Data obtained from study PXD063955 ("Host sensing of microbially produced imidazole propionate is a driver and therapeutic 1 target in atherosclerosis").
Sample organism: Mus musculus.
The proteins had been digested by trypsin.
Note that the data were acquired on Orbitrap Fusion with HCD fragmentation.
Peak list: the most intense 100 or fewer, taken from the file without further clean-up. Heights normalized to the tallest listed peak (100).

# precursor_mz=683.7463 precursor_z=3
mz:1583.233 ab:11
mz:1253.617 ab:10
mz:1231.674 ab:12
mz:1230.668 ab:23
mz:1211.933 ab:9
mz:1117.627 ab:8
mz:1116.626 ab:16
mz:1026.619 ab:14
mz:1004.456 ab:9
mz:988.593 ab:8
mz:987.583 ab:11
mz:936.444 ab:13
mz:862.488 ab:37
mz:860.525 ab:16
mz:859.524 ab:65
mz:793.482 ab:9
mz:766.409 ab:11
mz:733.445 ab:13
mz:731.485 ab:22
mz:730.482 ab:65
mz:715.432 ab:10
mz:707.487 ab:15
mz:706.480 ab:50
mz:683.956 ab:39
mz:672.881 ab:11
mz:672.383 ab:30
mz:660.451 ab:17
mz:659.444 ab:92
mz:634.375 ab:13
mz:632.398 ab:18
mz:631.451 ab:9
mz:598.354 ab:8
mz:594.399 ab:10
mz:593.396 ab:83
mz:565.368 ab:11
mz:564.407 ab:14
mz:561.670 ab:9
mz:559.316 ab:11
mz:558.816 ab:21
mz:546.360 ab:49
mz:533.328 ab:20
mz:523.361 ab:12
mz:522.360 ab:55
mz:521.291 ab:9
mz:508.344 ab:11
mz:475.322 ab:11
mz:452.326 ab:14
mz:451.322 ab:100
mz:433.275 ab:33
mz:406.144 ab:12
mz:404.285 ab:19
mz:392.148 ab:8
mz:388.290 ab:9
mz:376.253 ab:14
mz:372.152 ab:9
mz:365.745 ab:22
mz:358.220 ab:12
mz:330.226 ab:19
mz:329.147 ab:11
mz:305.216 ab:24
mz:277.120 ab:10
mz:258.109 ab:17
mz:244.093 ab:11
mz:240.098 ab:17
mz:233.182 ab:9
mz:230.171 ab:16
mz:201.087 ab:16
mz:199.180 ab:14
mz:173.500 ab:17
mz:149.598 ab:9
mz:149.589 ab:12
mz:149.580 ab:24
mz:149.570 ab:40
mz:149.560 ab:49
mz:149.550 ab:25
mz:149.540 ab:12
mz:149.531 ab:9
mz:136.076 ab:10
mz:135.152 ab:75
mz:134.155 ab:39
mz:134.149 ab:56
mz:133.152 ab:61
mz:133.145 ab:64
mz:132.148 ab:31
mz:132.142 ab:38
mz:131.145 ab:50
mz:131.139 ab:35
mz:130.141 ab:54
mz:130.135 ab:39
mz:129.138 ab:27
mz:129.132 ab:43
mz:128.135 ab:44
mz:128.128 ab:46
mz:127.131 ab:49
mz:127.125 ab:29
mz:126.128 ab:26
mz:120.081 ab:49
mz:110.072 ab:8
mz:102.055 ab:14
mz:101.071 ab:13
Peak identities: 451.322 y1 +K[+304.2071], 522.360 y2 +A, 593.396 y3 +A, 706.480 y4 +I, 433.275 b1 +[+304.2071]-Q, 546.360 b2 +L, 659.444 b3 +L, 730.482 b4 +A, 859.524 b5 +E, 987.583 b6 +Q, 1116.626 b7 +E, 1230.668 b8 +N, 631.451 a3, 329.147 internal AEQ, 372.152 internal QEN, 101.071 Q immonium, 102.055 E immonium, 305.216 cleaved tag, 126.128 reporter ion, 127.125 reporter ion, 127.131 reporter ion, 128.128 reporter ion, 128.135 reporter ion, 129.132 reporter ion, 129.138 reporter ion, 130.135 reporter ion, 130.141 reporter ion, 131.139 reporter ion, 131.145 reporter ion, 132.142 reporter ion, 132.148 reporter ion, 133.145 reporter ion, 133.152 reporter ion, 134.149 reporter ion, 134.155 reporter ion, 135.152 reporter ion, 452.326 y1 13C, 523.361 y2 13C, 594.399 y3 13C, 660.451 b3 13C, 707.487 y4 13C, 731.485 b4 13C, 860.525 b5 13C, 988.593 b6 13C, 1117.627 b7 13C, 1231.674 b8 13C
Suggested sequence: [+304.2071]-QLLAEQENIIAAK[+304.2071] (0.99)
Mods: a TMTpro tag on the N-terminus and a TMTpro tag on K13
Formula: C79[13C]14H159N19[15N]4O27
Theoretical neutral mass: 2048.2127 Da
Mass error: +2.1 ppm
Protein: Guanylate-binding protein 2 (Gbp2, Q9Z0E6)
Position in protein: 539-551
Neutral mass: 2048.217 Da